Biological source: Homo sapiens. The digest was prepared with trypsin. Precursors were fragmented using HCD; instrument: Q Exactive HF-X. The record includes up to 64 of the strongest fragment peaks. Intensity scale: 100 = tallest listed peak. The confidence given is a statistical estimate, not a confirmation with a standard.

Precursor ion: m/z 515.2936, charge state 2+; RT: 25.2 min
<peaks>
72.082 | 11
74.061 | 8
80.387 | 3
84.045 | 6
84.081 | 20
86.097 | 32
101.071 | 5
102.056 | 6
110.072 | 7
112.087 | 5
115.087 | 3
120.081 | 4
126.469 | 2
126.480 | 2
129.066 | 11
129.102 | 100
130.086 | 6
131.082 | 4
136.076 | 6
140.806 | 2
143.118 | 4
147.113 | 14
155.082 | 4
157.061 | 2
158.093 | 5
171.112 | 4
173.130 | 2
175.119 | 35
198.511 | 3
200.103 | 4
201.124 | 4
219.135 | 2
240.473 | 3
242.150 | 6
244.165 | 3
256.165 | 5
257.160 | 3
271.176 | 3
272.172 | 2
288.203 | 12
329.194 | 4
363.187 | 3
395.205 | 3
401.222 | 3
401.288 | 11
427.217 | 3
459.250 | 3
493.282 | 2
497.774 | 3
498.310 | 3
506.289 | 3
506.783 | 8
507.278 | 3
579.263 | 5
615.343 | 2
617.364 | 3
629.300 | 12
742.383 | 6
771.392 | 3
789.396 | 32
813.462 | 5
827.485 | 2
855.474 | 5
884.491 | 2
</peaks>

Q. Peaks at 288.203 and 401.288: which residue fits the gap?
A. The separation is 113.085, consistent with leucine or isoleucine (L/I) at residue mass 113.084.

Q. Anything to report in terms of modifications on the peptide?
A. The answer is no.

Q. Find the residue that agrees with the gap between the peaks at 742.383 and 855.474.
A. Gap of 113.091 observed, consistent with residue mass 113.084 for leucine or isoleucine (L/I).

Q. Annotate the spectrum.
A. 175.12 (y1) | 288.20 (y2) | 401.29 (y3) | 617.36 (y5) | 129.07 (b2) | 200.10 (b3) | 629.30 (b7) | 742.38 (b8) | 855.47 (b9) | 158.09 (y1-NH3) | 271.18 (y2-NH3) | 813.46 (y7-NH3) | 884.49 (y8-NH3) | 101.07 (a2) | 506.29 (prec-H2O^2+) | 506.78 (prec-NH3^2+) | 74.06 (imm(T)) | 86.10 (imm(L/I)) | 112.09 (imm(R-NH3))

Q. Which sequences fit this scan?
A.
#1 GAAGRTDLLR	firm

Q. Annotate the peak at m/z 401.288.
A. The identity of the m/z 401.288 peak is y3: the last 3 residues (LLR), charge 1+.

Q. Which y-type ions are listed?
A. y1, y2, y3 and y5.